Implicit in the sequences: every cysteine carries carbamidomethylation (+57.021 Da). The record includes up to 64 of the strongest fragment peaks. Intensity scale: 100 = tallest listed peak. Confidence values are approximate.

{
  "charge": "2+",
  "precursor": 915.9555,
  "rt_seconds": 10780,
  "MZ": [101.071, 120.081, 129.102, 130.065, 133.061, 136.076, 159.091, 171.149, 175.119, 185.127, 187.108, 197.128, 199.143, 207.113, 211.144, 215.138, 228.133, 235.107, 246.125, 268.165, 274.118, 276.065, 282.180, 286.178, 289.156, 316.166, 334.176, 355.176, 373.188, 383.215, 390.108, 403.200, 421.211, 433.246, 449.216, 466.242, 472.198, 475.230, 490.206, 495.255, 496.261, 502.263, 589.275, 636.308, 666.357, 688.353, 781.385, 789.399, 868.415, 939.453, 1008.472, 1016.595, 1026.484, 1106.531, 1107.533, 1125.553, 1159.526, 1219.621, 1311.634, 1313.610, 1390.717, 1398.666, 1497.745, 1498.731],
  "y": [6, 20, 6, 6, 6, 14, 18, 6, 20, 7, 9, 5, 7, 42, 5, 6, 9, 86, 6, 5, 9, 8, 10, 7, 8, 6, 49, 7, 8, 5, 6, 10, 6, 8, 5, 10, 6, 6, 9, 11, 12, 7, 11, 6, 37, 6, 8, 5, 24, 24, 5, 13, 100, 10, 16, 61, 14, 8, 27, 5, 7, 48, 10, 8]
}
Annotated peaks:
imm. F: 120.081
imm. W: 159.091
int. VV-CO: 171.149
y1: 175.119
int. VS: 187.108
int. VV: 199.143
a2: 207.113
b2: 235.107
int. SW-CO: 246.125
int. VVS-H2O: 268.165
int. SW: 274.118
int. VVS: 286.178
b3-H2O: 316.166
b3: 334.176
int. VSW-H2O: 355.176
int. VSW: 373.188
b4: 433.246
y4-NH3: 449.216
y4: 466.242
b5-H2O: 502.263
y6: 666.357
y7: 781.385
y8: 868.415
y9: 939.453
y10-H2O: 1008.472
y10: 1026.484
y11-H2O: 1107.533
y11: 1125.553
y12: 1311.634
y13: 1398.666
y14: 1497.745
ID: SFVVSWVSASDTVSGFR (0.99)
Modifications: none; Mass error: +0.9 ppm; Intensity explained: 73%; Bonds covered: 12 of 16; Taxon: Homo sapiens; Precursor neutral mass: 1829.896 Da; Stretches of unproven order: S1-F2, T12-V13, S14-F16

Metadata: The sample under study is from Homo sapiens. Sample details: material: breast tumour tissue (FFPE) spiked with super-SILAC mix. Peptide fragmentation: HCD.